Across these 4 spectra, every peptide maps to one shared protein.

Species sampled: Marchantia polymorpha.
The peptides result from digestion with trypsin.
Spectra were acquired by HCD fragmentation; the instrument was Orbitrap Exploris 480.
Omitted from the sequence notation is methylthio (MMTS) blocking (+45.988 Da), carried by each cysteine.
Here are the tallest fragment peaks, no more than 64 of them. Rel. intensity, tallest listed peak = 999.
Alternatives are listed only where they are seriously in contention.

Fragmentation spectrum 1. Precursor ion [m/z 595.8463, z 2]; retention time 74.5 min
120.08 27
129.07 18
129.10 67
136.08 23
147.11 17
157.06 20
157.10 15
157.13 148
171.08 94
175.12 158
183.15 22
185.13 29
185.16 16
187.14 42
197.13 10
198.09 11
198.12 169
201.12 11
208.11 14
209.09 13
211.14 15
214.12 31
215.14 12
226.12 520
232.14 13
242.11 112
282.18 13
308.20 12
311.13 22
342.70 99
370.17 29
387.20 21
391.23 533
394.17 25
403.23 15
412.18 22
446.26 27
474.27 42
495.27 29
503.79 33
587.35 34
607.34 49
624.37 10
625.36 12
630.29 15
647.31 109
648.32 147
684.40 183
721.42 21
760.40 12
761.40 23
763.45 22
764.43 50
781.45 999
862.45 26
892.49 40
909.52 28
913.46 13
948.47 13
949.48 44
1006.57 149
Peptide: AIPQPPIALDR (confident, 99%)
Marked peaks: 175.12 y1, 403.23 y3, 474.27 y4, 587.35 y5, 684.40 y6, 342.70 y6^2, 781.45 y7, 391.23 y7^2, 909.52 y8, 1006.57 y9, 503.79 y9^2, 185.13 b2, 282.18 b3, 763.45 y7-18, 764.43 y7-17, 892.49 y8-17, 446.26 y8-18^2, 495.27 y9-17^2, 157.13 a2, 183.15 internal-IP-28, 198.12 internal-PQ-28, 211.14 internal-IP, 226.12 internal-PQ, 308.20 internal-PPI, 607.34 internal-PPIALD

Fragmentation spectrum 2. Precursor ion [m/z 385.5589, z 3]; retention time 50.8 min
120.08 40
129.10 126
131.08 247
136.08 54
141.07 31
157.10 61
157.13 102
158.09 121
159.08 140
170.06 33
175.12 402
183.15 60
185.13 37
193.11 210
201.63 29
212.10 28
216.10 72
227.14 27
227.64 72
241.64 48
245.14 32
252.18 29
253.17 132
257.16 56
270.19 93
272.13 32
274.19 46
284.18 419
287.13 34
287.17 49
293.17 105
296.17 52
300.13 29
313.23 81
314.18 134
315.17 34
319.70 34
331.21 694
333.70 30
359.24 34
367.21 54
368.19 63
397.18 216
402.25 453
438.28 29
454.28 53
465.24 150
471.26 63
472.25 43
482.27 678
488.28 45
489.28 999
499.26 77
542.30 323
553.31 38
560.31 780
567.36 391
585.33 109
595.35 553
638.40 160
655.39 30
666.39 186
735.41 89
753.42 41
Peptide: LRDPLASAGVR (confident, 99%)
Marked peaks: 175.12 y1, 274.19 y2, 331.21 y3, 402.25 y4, 201.63 y4^2, 489.28 y5, 245.14 y5^2, 560.31 y6, 270.19 b2, 193.11 b3^2, 482.27 b4, 241.64 b4^2, 595.35 b5, 666.39 b6, 333.70 b6^2, 753.42 b7, 158.09 y1-17, 257.16 y2-17, 314.18 y3-17, 471.26 y5-18, 472.25 y5-17, 542.30 y6-18, 655.39 y7-18, 252.18 b2-18, 253.17 b2-17, 367.21 b3-18, 368.19 b3-17, 465.24 b4-17, 735.41 b7-18, 454.28 a4, 567.36 a5, 638.40 a6, 129.10 internal-GV-28, 131.08 internal-AS-28, 141.07 internal-AS-18, 157.10 internal-GV, 157.13 internal-LA-28, 159.08 internal-AS, 185.13 internal-LA, 216.10 internal-SAG, 272.13 internal-RD, 287.13 internal-ASAG, 315.17 internal-SAGV

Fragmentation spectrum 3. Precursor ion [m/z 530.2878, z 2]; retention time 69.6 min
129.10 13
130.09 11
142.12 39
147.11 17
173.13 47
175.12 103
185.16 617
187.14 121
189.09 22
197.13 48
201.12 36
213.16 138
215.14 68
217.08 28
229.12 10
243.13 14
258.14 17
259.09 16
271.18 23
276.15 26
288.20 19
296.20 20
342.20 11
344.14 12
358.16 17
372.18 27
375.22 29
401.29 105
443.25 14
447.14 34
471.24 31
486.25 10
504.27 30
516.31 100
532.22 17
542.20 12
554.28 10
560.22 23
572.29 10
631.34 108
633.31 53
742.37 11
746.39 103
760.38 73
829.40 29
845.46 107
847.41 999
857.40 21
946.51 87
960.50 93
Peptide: VISEDDLLR (confident, 99%)
Marked peaks: 175.12 y1, 288.20 y2, 401.29 y3, 516.31 y4, 631.34 y5, 760.38 y6, 847.41 y7, 960.50 y8, 213.16 b2, 271.18 y2-17, 742.37 y6-18, 829.40 y7-18, 185.16 a2, 173.13 internal-IS-28, 189.09 internal-SE-28, 201.12 internal-IS, 217.08 internal-SE, 229.12 internal-DL, 342.20 internal-DLL, 344.14 internal-DDL, 447.14 internal-SEDD

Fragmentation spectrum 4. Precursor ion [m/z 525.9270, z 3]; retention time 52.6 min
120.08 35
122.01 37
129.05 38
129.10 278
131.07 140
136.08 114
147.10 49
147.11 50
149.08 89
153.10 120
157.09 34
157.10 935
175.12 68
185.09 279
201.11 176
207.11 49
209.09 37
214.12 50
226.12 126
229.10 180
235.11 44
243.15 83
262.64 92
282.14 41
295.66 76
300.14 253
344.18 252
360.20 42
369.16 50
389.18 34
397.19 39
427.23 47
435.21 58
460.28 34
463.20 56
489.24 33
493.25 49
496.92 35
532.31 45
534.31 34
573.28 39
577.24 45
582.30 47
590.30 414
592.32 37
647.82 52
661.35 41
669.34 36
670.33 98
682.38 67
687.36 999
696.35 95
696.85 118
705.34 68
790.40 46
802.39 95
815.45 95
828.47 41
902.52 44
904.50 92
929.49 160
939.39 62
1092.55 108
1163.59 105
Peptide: SPPMAYNKPPGFNR (confident, 99%)
Marked peaks: 175.12 y1, 493.25 y4, 590.30 y5, 295.66 y5^2, 687.36 y6, 344.18 y6^2, 815.45 y7, 929.49 y8, 1092.55 y9, 1163.59 y10, 582.30 y10^2, 647.82 y11^2, 696.35 y12^2, 496.92 y13^3, 185.09 b2, 282.14 b3, 573.28 y5-17, 670.33 y6-17, 157.10 a2, 201.11 internal-PM-28, 207.11 internal-AY-28, 229.10 internal-PM, 235.11 internal-AY, 243.15 internal-NK, 300.14 internal-PMA, 397.19 internal-PPMA, 463.20 internal-PMAY, 577.24 internal-PMAYN, 705.34 internal-PMAYNK, 120.08 immonium F, 136.08 immonium Y, 696.85 y12^2 M+1

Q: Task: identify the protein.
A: Mechanosensitive ion channel MscS domain-containing protein (AXG93_1774s1370, A0A176W1U8).

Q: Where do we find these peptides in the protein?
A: LRDPLASAGVR (323-333), AIPQPPIALDR (377-387), SPPMAYNKPPGFNR (414-427), VISEDDLLR (824-832).

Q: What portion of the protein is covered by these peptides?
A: Coverage = 45/1121 residues = 4%.